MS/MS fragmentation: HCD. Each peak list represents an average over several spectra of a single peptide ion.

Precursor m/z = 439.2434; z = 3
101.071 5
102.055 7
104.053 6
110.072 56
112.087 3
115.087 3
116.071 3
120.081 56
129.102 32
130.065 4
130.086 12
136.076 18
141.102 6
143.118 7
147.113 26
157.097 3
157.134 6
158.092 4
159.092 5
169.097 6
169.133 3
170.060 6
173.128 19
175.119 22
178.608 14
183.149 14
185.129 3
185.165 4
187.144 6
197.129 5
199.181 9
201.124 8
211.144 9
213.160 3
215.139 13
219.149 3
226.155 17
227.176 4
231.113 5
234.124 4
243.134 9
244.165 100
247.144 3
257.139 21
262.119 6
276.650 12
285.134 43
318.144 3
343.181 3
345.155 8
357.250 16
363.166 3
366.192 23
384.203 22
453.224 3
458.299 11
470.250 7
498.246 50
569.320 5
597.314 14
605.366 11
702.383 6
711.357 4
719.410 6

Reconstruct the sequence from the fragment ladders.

Precursor record: m/z 439.2434 | charge 3+ | neutral mass 1314.708 Da.

y ions in order from the C-terminus, measured from water plus a proton (19.018):
y1 147.113: +128.095 = K
y2 244.165: +97.052 = P
y3 357.250: +113.085 = L/I
y4 458.299: +101.049 = T
y5 605.366: +147.067 = F
y6 719.410: +114.044 = N
From the final y ion to the full peptide (MH+): 596.31 = a gap, not read here

Stepping through the b ions from the N-terminus, beginning from a proton (1.007):
b2 285.134: +284.127 = a gap, perhaps F + H
b3 384.203: +99.069 = V
b4 498.246: +114.043 = N
b5 597.314: +99.068 = V
b6 711.357: +114.043 = N

Sequence with mass gaps: <gap 284.127>VNVNFTLPK. I and L are not distinguished.

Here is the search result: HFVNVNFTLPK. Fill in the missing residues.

HF weighs 284.127, for the gap of 284.127.
The whole peptide comes to 1314.708 Da, against 1314.708 measured.

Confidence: secure
Peaks accounted for: y1+ = 147.113, y2+ = 244.165, y3+ = 357.250, y4+ = 458.299, y5+ = 605.366, y6+ = 719.410, b2+ = 285.134, b3+ = 384.203, b4+ = 498.246, b5+ = 597.314, b6+ = 711.357, y1-H2O+ = 129.102, y1-NH3+ = 130.086, y2-H2O+ = 226.155, y6-NH3+ = 702.383, b3-H2O+ = 366.192, a2+ = 257.139, a4+ = 470.250, a5+ = 569.320, LP-CO internal = 183.149, TL-CO internal = 187.144, TL-H2O internal = 197.129, LP internal = 211.144, TL internal = 215.139, FV-CO internal = 219.149, NF-CO internal = 234.124, FV internal = 247.144, NF internal = 262.119, NFT-H2O internal = 345.155, NFT internal = 363.166, immonium H = 110.072, immonium F = 120.081